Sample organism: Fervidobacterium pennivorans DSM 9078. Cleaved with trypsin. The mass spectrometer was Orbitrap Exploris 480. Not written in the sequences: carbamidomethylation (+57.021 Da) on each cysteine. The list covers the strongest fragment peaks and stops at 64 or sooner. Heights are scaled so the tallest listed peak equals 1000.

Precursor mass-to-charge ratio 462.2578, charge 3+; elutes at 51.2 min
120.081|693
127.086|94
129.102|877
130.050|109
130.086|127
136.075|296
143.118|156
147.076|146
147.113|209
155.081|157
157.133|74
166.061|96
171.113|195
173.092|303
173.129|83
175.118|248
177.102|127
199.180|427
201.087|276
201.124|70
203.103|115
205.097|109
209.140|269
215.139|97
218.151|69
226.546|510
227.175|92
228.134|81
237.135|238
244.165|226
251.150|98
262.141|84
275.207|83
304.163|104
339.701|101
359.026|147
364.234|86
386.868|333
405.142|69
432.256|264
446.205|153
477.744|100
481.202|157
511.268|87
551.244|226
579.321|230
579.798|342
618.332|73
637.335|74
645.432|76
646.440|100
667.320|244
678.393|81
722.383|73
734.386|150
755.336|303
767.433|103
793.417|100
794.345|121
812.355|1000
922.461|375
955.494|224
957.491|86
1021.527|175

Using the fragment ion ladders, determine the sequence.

The neutral mass is 1383.752 Da for the 3+ precursor at m/z 462.2578.

y-ion series, C-terminus onward, starting at 19.018 (water plus a proton):
y1 175.118: +156.100 = R
y2 304.163: +129.045 = E
y3 432.256: +128.093 = K
y4 579.321: +147.065 = F
y5 678.393: +99.072 = V
y6 793.417: +115.024 = D
y7 922.461: +129.044 = E
y8 1021.527: +99.066 = V
Interval from the last y ion to the full peptide (MH+): 363.23 = a gap, left open

The b-ion series, read from the N-terminus, with a start of 1.007 (one proton):
b2 227.175: +226.168 = perhaps L/I + L/I
b3 364.234: +137.059 = H

Together the steps give [226.168]HVEDVFKER, with each open stretch written as its mass.

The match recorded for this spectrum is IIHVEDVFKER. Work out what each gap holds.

Gap 226.168 -> II (226.168)
The whole peptide comes to 1383.751 Da, against 1383.752 measured.

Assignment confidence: 0.99
Annotated peaks: 175.118: y1, 304.163: y2, 432.256: y3, 579.321: y4, 678.393: y5, 339.701: y5^2+, 793.417: y6, 922.461: y7, 1021.527: y8, 511.268: y8^2+, 579.798: y9^2+, 386.868: y9^3+, 227.175: b2, 364.234: b3, 199.180: a2, 481.202: int HVED, 120.081: imm(F)